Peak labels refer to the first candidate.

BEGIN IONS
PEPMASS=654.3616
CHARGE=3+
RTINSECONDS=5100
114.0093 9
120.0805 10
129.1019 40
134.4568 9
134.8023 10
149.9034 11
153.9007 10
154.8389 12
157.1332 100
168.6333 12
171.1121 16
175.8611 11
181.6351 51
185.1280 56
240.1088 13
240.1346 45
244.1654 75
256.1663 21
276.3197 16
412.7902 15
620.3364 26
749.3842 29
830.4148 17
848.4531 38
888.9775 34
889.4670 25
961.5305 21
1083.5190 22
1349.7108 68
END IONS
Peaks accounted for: 244.1654 -> y2, 620.3364 -> y5, 749.3842 -> y6, 848.4531 -> y7, 961.5305 -> y8, 1349.7108 -> y12, 888.9775 -> y16++, 185.1280 -> b2, 256.1663 -> b3, 129.1019 -> y1-H2O, 157.1332 -> a2, 171.1121 -> int. AV, 120.0805 -> imm F
ID: ALAVEKPGSFIVEYNVPK
Probability correct: 0.90
Other candidates: none in contention
Modified residues: none
Calculated mass: 1960.0670 Da
Error: -2.0 ppm
Intensity explained: 65%
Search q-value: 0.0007
Neutral mass: 1960.063 Da
Order not shown by the fragments: A1-L2, V4-K6, P7-F10, Y14-V16, P17-K18

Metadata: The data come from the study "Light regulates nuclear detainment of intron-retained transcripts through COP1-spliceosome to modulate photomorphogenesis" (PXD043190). The sample was obtained from Arabidopsis thaliana. Sample conditions: genotype: DCS2 overexpression (YFP tag); treatment: immunoprecipitation bait DCS2 (YFP tag). The digesting enzyme was trypsin. Data were collected with HCD fragmentation on Orbitrap Fusion.